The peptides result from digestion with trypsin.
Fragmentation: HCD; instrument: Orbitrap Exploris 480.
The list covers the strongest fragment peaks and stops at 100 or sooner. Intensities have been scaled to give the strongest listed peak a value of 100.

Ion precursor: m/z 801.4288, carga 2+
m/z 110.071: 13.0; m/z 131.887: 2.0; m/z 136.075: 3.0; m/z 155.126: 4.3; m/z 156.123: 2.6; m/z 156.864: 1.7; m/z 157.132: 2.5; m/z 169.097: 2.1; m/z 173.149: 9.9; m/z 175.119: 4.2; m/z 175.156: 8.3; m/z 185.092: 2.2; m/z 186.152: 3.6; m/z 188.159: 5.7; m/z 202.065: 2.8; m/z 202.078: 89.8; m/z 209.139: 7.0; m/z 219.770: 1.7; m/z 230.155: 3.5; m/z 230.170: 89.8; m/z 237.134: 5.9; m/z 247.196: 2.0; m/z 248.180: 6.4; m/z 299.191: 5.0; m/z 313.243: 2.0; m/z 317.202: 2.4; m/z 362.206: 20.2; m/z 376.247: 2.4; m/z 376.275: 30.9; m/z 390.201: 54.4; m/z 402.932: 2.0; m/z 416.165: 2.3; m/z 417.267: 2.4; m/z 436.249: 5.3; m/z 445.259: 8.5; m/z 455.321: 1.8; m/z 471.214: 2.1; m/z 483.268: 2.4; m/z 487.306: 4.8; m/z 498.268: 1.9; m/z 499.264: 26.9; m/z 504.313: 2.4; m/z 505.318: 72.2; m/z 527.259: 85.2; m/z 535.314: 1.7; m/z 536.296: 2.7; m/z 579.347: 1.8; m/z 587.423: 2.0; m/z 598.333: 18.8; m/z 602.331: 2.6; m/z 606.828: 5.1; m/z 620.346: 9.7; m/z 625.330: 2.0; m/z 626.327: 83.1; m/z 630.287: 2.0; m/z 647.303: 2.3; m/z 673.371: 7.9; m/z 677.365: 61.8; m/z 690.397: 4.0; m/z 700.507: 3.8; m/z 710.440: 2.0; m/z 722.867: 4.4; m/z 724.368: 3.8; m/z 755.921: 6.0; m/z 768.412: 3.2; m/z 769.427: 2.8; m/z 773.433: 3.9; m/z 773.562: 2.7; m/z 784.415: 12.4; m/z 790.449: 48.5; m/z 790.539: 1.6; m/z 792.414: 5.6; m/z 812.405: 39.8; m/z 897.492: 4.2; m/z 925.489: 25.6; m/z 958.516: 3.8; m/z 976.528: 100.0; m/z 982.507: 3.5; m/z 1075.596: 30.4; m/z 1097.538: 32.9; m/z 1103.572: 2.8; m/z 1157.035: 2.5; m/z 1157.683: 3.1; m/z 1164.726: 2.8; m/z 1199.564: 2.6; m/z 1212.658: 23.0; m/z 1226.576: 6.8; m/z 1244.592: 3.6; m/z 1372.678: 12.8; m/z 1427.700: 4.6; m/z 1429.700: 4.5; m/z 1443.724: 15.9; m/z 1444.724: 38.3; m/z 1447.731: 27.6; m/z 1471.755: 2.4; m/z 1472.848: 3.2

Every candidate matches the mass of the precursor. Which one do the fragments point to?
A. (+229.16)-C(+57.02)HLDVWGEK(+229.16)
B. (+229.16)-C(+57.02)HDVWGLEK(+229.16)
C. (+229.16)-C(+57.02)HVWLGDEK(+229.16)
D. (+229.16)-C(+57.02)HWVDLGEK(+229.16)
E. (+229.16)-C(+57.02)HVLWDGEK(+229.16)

(+229.16)-C(+57.02)HVWLGDEK(+229.16) (C). Count of matched b and y ions: 9 for A, 9 for B, 17 for C, 12 for D and 13 for E.

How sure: 0.99
Annotated peaks: immonium H 110.071 | internal-HV-CO 209.139 | tag ion 230.170 | internal-HV 237.134 | a1 362.206 | y1 376.275 | b1 390.201 | y2-H2O 487.306 | a2 499.264 | y2 505.318 | b2 527.259 | internal-HVWL 536.296 | a3 598.333 | y3-H2O 602.331 | y8 2+ 606.828 | y3 620.346 | b3 626.327 | y4 677.365 | a4 784.415 | y5 790.449 | b4 812.405 | a5 897.492 | b5 925.489 | y6-H2O 958.516 | y6 976.528 | b6 982.507 | y7 1075.596 | b7 1097.538 | y8 1212.658 | b8 1226.576